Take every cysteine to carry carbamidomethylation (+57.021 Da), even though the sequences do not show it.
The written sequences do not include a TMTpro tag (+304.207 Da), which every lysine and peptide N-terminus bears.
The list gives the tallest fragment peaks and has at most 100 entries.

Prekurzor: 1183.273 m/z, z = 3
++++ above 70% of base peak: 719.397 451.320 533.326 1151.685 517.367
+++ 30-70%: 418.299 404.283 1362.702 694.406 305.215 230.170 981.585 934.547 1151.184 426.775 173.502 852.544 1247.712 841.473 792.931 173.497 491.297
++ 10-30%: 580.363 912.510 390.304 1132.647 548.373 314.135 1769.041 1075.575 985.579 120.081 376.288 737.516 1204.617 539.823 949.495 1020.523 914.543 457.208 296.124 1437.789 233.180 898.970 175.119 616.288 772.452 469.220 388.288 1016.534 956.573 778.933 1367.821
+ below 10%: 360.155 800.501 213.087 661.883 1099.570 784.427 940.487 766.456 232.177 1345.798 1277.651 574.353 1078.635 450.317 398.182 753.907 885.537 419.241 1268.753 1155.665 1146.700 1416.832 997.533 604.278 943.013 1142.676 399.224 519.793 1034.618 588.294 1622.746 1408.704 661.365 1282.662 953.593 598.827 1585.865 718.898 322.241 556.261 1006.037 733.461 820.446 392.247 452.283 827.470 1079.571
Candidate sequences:
* KDEPPFDFPDTLEGFEYAFNEK	99%
Modifications: only the fixed ones
Backbone bonds with an ion: 18 of 21
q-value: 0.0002
Protein: ARB2 cotranscriptional regulator A (Arb2a, A0A1W2Q630)
Residues: 49-70
Residues the ladder does not order: P5-F6, P9-D10, G14-F15
Marked peaks: 451.320 = y1 | 580.363 = y2 | 694.406 = y3 | 841.473 = y4 | 912.510 = y5 | 1075.575 = y6 | 1204.617 = y7 | 1408.704 = y9 | 737.516 = b1 | 852.544 = b2 | 426.775 = b2^2 | 981.585 = b3 | 491.297 = b3^2 | 1078.635 = b4 | 539.823 = b4^2 | 661.883 = b6^2 | 1437.789 = b7 | 719.397 = b7^2 | 792.931 = b8^2 | 898.970 = b10^2 | 949.495 = b11^2 | 1006.037 = b12^2 | 940.487 = b11-H2O^2 | 953.593 = a3 | 296.124 = int(PDT-H2O) | 314.135 = int(PDT) | 360.155 = int(PFD) | 457.208 = int(PPFD) | 556.261 = int(PDTLE) | 604.278 = int(PPFDF) | 120.081 = imm. F | 305.215 = whole tag

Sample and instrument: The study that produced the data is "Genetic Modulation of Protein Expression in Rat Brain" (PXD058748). organism=Rattus norvegicus. Recorded for this sample: material: whole brain. The digesting enzyme was trypsin. The instrument was Orbitrap Fusion, and the fragmentation method was HCD.